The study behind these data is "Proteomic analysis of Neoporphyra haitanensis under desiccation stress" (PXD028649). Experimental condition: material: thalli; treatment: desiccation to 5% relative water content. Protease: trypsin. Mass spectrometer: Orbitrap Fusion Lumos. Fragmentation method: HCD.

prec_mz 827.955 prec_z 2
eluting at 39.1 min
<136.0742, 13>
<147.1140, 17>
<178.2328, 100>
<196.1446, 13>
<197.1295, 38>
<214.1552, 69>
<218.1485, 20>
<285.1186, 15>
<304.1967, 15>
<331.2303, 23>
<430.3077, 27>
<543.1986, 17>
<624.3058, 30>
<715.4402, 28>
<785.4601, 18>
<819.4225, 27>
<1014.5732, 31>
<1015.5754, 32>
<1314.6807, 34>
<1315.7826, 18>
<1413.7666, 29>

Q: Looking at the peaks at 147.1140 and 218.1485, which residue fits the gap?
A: The observed gap, 71.0345, agrees with the residue mass of alanine (A), 71.0371.

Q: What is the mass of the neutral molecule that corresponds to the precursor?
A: 1653.895 Da = 2 × (m/z − 1.00728).

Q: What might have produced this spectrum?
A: {"QIVDNAGLEGEVVLAK": "99%"}

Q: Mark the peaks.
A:
* 214.1552 = a(2)
* 1314.6807 = y(13)
* 1015.5754 = y(10) iso1
* 1014.5732 = y(10)
* 624.3058 = b(6)-NH3
* 1413.7666 = y(14)
* 715.4402 = y(7)
* 430.3077 = y(4)
* 331.2303 = y(3)
* 218.1485 = y(2)
* 147.1140 = y(1)

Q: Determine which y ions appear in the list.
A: y1, y2, y3, y4, y7, y10, y13 and y14.

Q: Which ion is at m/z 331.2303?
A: The identity of the m/z 331.2303 peak is y(3): the last 3 residues (LAK), charge 1+.

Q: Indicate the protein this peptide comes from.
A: Uncharacterized protein (I4F81_008884, A0ACC3C8U4, Pyropia yezoensis), residues 511 to 526.